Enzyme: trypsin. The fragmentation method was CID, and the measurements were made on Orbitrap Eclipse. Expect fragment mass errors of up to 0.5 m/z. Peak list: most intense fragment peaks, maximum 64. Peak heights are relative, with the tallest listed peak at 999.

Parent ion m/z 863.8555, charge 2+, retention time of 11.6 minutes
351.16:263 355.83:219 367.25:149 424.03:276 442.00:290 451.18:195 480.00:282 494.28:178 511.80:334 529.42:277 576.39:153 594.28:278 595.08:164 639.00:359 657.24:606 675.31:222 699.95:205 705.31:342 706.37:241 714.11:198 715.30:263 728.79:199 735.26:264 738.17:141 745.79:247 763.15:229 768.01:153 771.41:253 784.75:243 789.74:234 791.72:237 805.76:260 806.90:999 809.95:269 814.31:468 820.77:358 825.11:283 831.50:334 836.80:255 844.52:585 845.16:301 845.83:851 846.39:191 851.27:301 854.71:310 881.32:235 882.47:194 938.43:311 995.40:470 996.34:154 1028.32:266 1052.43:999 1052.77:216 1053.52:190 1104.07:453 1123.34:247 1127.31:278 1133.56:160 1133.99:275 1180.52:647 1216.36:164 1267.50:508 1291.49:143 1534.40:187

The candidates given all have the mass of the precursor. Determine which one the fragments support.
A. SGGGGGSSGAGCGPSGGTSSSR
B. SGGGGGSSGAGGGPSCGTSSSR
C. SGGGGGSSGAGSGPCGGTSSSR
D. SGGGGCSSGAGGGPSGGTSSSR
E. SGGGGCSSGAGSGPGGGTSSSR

Candidate B, SGGGGGSSGAGGGPSCGTSSSR. The b and y ion matches total 15 for A, 19 for B, 15 for C, 9 for D and 9 for E.

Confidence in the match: secure
Annotation: 594.28 [y6]; 657.24 [b10-H2O]; 675.31 [b10]; 820.77 [y21++]; 854.71 [parent-H2O++]; 881.32 [y9]; 938.43 [y10]; 995.40 [y11]; 996.34 [y11 isotope]; 1052.43 [y12]; 1123.34 [y13]; 1133.56 [b16]; 1180.52 [y14]; 1267.50 [y15]; 1291.49 [b18]